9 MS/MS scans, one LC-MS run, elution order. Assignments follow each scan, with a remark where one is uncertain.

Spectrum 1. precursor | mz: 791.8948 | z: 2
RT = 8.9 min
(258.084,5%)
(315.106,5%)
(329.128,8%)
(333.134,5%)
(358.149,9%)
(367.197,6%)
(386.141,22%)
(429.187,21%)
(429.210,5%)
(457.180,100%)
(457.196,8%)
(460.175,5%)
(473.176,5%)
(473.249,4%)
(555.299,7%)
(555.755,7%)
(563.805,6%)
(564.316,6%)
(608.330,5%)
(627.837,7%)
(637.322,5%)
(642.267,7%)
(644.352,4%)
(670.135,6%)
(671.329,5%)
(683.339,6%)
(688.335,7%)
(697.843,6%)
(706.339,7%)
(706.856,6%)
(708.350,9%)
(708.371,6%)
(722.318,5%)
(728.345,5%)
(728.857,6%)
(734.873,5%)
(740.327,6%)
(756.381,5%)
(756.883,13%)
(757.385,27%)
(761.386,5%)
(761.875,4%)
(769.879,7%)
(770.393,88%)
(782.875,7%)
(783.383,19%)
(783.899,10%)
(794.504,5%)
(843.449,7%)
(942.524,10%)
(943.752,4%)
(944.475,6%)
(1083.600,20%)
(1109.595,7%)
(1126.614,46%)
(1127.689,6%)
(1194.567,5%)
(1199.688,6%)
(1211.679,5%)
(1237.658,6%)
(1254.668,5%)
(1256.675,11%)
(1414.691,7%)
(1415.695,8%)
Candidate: APC(cam)GAPSVTVTK(carb)SHK (0.35); else another sequence or form (0.65)
What each peak is: internal PC(cam)G 315.11; b3 329.13; a4 358.15; b4 386.14; a5 429.19; b5 457.18; y10-NH3 2+ 555.30; y10 2+ 563.81; y12 2+ 627.84; b8-H2O 722.32; b8 740.33; y14 2+ 756.38; precursor-H2O 2+ 782.88; precursor-NH3 2+ 783.38; y7 843.45; y8 942.52; y10-NH3 1109.60; y10 1126.61; b12-H2O 1194.57; y12-NH3 1237.66; y12 1254.67; y13 1414.69; y13 13C 1415.70

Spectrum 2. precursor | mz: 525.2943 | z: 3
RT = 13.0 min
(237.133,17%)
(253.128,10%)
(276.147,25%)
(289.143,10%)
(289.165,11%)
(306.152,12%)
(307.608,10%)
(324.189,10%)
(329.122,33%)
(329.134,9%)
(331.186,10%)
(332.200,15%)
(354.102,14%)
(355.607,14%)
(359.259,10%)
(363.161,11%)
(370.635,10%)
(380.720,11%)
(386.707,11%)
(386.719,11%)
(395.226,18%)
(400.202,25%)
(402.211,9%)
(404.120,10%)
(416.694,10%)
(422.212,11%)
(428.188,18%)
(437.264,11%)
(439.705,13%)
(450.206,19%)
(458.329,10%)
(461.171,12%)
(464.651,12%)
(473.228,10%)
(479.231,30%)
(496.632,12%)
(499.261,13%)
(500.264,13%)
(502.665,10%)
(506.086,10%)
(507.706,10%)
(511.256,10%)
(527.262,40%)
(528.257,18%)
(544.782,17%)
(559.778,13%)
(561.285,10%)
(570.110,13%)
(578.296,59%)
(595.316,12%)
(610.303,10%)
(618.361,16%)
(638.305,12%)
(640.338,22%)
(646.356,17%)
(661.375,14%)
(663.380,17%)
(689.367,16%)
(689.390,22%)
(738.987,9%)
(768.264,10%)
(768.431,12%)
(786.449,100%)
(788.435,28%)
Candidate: VHS(-h2o)SGKPIPAC(cam)VVLK (0.55); else VHSS(-h2o)GKPIPAC(cam)VVLK (0.30); else another sequence or form (0.15)
Same sequence; the site is what is uncertain.
What each peak is for the leading candidate: b2 237.13; b3 306.15; internal PAC(cam) 329.12; y3 359.26; a5 422.21; b5 450.21; y4 458.33; internal PAC(cam)VV 527.26; b6 578.30; y5 618.36; y6 689.39; y7 786.45; b8 788.44

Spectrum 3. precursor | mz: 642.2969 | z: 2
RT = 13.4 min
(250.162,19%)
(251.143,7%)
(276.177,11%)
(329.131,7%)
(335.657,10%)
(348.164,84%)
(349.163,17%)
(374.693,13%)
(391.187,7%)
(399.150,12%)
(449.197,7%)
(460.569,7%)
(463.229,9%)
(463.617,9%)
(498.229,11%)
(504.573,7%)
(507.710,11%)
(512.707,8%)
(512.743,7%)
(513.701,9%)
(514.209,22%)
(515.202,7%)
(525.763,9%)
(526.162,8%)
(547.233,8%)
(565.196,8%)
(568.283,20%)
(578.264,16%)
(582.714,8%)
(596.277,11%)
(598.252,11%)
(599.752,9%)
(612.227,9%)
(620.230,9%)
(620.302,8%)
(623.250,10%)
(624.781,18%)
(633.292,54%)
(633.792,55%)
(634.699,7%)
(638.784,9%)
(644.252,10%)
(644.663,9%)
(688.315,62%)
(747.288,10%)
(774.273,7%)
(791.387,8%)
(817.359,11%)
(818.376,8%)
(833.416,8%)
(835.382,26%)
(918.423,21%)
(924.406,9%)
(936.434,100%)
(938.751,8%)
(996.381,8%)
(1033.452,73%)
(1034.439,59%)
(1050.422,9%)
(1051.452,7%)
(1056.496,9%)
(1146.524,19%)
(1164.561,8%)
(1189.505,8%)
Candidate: unassigned

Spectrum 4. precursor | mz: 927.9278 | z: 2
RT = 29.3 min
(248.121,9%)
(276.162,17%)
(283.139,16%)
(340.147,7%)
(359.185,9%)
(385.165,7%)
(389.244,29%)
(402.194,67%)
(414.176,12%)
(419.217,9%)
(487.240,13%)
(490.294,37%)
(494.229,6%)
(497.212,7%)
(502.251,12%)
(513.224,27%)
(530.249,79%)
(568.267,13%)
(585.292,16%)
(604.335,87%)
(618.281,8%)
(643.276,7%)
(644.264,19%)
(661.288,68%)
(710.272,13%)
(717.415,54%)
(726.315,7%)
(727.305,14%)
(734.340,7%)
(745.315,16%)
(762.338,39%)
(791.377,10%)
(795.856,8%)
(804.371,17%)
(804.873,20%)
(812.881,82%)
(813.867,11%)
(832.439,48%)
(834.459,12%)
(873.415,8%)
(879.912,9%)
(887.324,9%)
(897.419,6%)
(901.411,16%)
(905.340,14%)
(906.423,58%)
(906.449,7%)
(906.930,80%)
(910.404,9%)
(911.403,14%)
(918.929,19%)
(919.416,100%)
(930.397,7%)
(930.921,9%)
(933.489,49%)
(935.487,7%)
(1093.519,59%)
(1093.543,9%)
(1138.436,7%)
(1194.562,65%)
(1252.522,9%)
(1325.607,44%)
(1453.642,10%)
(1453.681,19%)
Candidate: (carb)-TEKQMTC(cam)TDINTLTR (0.85); else TEK(carb)QMTC(cam)TDINTLTR (0.05)
Same sequence; the site is what is uncertain.
Monoisotopic mass: 1853.8611 Da; Precursor error: -10.8 ppm; Explained intensity: 63%; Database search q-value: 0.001
What each peak is for the leading candidate: y2 276.16; b3-NH3 385.17; y3 389.24; b3 402.19; y4 490.29; b4-NH3 513.22; b4 530.25; y5 604.34; b5-H2O 643.28; b5-NH3 644.26; b5 661.29; y6 717.42; a6 734.34; b6-NH3 745.32; b6 762.34; y13 2+ 791.38; y7 832.44; b7-NH3 905.34; precursor-H2O 2+ 918.93; precursor-NH3 2+ 919.42; y8 933.49; y9 1093.52; b9 1138.44; y10 1194.56; y11 1325.61; y12 1453.68

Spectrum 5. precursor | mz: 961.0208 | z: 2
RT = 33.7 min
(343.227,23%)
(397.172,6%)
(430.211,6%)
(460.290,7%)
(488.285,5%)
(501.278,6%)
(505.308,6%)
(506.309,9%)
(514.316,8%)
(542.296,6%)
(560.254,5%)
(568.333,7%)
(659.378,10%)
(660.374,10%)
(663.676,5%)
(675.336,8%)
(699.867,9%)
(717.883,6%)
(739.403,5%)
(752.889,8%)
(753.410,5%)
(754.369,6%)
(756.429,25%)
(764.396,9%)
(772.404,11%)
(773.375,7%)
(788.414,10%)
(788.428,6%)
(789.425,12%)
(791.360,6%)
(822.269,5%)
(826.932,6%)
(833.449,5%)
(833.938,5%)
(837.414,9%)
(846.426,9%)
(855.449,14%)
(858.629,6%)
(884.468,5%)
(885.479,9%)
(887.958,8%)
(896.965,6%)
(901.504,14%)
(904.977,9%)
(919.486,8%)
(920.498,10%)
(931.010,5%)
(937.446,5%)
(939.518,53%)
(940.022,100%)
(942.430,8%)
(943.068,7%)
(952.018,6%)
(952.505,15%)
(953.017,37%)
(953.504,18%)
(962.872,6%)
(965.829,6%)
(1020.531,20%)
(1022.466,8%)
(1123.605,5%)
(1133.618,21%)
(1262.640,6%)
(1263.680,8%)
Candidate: LVFGAK(carb)EITYGNNKPVK (0.35); else another sequence or form (0.65)
What each peak is: y3 343.23; a5 460.29; b5 488.29; y5-NH3 568.33; b6 659.38; y7-NH3 739.40; y13 2+ 752.89; y7 756.43; y14-H2O 2+ 772.40; b7 788.43; y15-NH3 2+ 846.43; b8-NH3 884.47; b16 2+ 887.96; b8 901.50; y8 919.49; precursor-H2O 2+ 952.02; precursor-NH3 2+ 952.51; y9 1020.53; y10 1133.62; y11 1262.64

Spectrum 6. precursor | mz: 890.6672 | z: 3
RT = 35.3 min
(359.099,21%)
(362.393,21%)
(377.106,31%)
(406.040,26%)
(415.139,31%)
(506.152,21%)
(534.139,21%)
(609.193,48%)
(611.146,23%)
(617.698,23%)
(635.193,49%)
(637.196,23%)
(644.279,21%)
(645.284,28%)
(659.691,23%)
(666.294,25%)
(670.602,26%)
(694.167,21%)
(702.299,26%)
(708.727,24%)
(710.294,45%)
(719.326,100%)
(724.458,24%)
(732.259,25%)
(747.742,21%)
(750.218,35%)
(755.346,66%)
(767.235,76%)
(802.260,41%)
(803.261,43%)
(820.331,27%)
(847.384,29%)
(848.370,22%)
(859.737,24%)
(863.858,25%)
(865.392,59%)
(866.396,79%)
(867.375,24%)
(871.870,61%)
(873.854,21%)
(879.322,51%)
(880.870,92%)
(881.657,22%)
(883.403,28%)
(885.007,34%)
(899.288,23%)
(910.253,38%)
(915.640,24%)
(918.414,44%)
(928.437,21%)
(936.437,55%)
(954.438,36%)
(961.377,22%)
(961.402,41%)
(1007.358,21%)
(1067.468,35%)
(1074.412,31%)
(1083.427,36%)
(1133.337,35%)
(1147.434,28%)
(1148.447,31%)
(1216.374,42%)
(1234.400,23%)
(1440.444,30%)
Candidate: DTC(cam)EEDC(cam)PGSTMGYMAQST(-h2o)QYEK (0.15); else DTC(cam)EEDC(cam)PGSTMGYMAQS(-h2o)TQYEK (0.10); else DTC(cam)EEDC(cam)PGSTMGYMAQSTQYE(-h2o)K (0.05); else another sequence or form (0.70)
Same sequence; the site is what is uncertain.
What each peak is for the leading candidate: b3-H2O 359.10; b3 377.11; b4 506.15; internal C(cam)EED 534.14; b5 635.19; y11 2+ 644.28; y6-H2O 719.33; b6 750.22; y7-H2O 847.38; y7-NH3 848.37; y7 865.39; y16-H2O 2+ 871.87; y16 2+ 880.87; precursor-NH3 3+ 885.01; b7 910.25; y8-H2O 918.41; y8 936.44; y9 1067.47; y19-NH3 2+ 1074.41; b10-H2O 1133.34; y20 2+ 1147.43; b11-H2O 1234.40; b13 1440.44

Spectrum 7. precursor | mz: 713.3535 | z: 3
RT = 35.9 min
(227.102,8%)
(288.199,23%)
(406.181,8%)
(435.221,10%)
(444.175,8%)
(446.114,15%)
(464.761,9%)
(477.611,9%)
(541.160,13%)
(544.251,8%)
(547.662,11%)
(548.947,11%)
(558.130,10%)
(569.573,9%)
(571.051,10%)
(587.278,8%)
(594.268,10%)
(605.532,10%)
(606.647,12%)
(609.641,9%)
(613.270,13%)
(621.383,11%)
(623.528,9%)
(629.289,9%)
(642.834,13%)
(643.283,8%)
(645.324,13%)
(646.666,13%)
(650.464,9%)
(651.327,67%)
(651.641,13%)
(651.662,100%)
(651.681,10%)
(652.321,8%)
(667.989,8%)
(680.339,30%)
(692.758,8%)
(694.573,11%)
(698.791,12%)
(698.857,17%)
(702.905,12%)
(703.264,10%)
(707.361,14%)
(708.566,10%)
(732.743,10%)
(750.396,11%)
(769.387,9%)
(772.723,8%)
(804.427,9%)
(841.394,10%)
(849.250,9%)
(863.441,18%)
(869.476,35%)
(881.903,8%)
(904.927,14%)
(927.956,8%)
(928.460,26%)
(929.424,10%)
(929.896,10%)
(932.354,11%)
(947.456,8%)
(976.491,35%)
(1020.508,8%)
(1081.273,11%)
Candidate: VSPEEVTIYNHPGVQAELR (0.80); else another sequence or form (0.20)
What each peak is: y2 288.20; y17 3+ 651.33; y17 3+ 13C 651.66; y18 3+ 680.34; y12 2+ 698.86; precursor-H2O 3+ 707.36; y15 2+ 863.44; y8 869.48; y16 2+ 927.96; y17 2+ 976.49

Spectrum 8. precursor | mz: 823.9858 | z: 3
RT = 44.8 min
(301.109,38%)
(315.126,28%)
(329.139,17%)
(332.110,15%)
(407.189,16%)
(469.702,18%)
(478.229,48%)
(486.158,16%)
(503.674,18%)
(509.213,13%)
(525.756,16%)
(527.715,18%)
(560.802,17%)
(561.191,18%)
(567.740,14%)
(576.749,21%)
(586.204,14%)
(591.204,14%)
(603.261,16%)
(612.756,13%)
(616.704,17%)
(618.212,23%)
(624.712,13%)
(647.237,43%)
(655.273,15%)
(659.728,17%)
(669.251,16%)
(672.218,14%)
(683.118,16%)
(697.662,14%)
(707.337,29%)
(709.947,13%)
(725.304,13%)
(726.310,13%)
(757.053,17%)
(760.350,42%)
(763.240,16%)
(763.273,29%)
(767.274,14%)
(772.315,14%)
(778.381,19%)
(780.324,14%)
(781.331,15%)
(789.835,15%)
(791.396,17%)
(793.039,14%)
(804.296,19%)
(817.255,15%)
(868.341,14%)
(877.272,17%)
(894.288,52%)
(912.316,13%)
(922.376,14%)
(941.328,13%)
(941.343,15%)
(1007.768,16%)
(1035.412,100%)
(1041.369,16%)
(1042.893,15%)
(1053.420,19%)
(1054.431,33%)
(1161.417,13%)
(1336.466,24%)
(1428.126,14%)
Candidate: NADMSEDMQQDAVD(-h2o)C(cam)ATQAMEK (0.30); else NADMSEDMQQD(-h2o)AVDC(cam)ATQAMEK (0.05); else another sequence or form (0.65)
Same sequence; the site is what is uncertain.
What each peak is for the leading candidate: b3 301.11; internal QDA 315.13; y3 407.19; y8 2+ 469.70; y4 478.23; y10 2+ 567.74; y11 2+ 603.26; y6 707.34; y14-NH3 2+ 780.32; b8 894.29; y9 1035.41; b12 1336.47

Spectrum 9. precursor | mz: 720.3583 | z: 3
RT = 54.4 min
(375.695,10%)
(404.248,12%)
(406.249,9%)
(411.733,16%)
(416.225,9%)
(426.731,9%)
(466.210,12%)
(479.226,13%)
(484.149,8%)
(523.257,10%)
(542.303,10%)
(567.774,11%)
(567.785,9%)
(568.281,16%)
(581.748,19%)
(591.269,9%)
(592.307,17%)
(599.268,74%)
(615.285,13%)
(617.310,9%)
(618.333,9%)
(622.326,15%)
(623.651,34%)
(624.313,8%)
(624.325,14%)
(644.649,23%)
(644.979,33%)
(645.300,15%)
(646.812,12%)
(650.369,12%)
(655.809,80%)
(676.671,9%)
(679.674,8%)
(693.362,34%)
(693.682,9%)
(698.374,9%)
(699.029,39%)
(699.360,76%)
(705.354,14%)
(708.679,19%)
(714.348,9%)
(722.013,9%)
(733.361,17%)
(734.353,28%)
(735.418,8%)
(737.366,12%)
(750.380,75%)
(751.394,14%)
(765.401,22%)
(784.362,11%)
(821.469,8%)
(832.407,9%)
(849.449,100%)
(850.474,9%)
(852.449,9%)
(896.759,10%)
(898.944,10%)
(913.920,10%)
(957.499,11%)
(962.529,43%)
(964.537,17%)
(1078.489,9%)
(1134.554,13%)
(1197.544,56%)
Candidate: NLHNITGVLM(ox)T(-h2o)DSDFVSAVK (0.25); else NLHNITGVLM(ox)TD(-h2o)SDFVSAVK (0.15); else another sequence or form (0.60)
Same sequence; the site is what is uncertain.
What each peak is for the leading candidate: b7 2+ 375.70; y4 404.25; b8-H2O 2+ 416.23; y8 2+ 426.73; b4 479.23; b5 592.31; y11 2+ 599.27; y18 3+ 644.65; y18 3+ 13C 644.98; b12-H2O 2+ 645.30; y12-H2O 2+ 646.81; y6 650.37; y12 2+ 655.81; b6 693.36; precursor-CH4SO 3+ 699.03; precursor-CH4SO 3+ 13C 699.36; y13 2+ 705.35; precursor-H2O 3+ 714.35; b7-NH3 733.36; b7 750.38; y7 765.40; y16-NH3 2+ 832.41; b8 849.45; y8 852.45; b9 962.53; y11 1197.54

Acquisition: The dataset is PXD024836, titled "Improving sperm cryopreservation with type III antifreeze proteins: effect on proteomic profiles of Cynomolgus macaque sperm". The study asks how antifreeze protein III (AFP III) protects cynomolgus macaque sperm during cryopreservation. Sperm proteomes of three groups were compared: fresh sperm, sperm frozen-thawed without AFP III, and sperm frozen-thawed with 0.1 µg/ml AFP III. Sample details: organism: Macaca fascicularis; material: sperm. Cleaved with trypsin. The instrument used was timsTOF Pro.